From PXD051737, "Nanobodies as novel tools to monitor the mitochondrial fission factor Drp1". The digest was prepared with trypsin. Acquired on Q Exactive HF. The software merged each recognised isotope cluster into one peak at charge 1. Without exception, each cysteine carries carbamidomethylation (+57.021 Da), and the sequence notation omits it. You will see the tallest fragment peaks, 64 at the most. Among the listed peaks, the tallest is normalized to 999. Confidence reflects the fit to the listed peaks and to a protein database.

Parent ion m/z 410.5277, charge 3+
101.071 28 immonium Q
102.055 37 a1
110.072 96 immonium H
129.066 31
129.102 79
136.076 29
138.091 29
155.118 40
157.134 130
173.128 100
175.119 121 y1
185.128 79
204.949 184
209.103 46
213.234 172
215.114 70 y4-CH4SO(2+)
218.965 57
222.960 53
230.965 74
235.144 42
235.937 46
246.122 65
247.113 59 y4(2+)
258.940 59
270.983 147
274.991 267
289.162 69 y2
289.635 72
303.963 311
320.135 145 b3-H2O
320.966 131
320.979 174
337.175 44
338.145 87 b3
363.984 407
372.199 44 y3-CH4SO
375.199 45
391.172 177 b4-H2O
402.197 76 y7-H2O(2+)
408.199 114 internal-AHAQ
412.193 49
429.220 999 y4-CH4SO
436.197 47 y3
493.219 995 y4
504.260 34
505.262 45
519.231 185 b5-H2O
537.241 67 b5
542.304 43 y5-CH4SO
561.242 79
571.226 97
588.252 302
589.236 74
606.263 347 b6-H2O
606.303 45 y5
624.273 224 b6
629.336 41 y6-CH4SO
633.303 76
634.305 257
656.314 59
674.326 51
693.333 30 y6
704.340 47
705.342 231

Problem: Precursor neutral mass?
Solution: (m/z − 1.00728) × 3 = 1228.561 Da.

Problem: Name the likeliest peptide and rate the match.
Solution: EAHAQSIGM(ox)NR (99%)

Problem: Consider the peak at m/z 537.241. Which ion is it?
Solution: m/z 537.241, ion b5, the first 5 residues (EAHAQ), charge 1+.

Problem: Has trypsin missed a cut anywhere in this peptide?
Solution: There are none.